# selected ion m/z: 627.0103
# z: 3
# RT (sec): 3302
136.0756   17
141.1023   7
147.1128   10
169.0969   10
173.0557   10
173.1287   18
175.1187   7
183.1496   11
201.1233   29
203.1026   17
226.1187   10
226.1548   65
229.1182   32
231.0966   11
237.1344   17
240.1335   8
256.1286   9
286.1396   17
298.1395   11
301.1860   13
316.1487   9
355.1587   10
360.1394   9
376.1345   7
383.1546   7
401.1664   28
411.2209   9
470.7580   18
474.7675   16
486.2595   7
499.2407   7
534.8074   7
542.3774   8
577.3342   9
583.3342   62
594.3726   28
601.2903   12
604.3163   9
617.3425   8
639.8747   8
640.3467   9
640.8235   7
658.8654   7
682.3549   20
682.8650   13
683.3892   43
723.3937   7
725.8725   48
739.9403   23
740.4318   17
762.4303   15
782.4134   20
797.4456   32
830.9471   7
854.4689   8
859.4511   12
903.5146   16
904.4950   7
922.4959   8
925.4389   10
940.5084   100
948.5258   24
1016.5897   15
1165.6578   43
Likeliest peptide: GDLDISIPKPEGDLKGPK
Chance of being right: 99%
Elemental formula: C83H139N21O28
Theoretical neutral mass: 1878.0098 Da
Error: -0.4 ppm
Intensity explained: 55%
Bond coverage: 11 of 17
Protein: AHNAK nucleoprotein (Ahnak, E9Q616)
Location: 4313-4330
Precursor neutral mass: 1878.009 Da
Order not shown by the fragments: G1-D2, P10-L14, G16-P17
Peak identities: 147.1128 -> y1+ | 173.0557 -> b2+ | 173.1287 -> internal IS-CO | 201.1233 -> internal IS | 226.1548 -> y2-H2O+ | 229.1182 -> internal DL | 286.1396 -> b3+ | 298.1395 -> internal DIS-H2O | 301.1860 -> y3+ | 316.1487 -> internal DIS | 383.1546 -> b4-H2O+ | 401.1664 -> b4+ | 470.7580 -> y9++ | 534.8074 -> y10++ | 583.3342 -> y11++ | 639.8747 -> y12++ | 683.3892 -> y13++ | 725.8725 -> b14++ | 797.4456 -> y15++ | 922.4959 -> b9-NH3+ | 940.5084 -> y9+ | 1165.6578 -> y11+

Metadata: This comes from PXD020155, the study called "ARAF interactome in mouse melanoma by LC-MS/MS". Organism: Mus musculus. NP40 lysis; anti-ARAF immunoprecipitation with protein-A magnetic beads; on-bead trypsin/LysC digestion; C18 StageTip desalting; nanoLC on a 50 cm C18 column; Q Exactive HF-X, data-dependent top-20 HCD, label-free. Recorded for this sample: strain: NRAS-mutated mouse melanoma cells; material: cultured melanoma cells; medium: HAM F-12 with 10% fetal bovine serum; extract: anti-ARAF immunoprecipitation, on-bead tryptic digest. Digestion of the proteins employed trypsin. Setup: Q Exactive HF-X, HCD.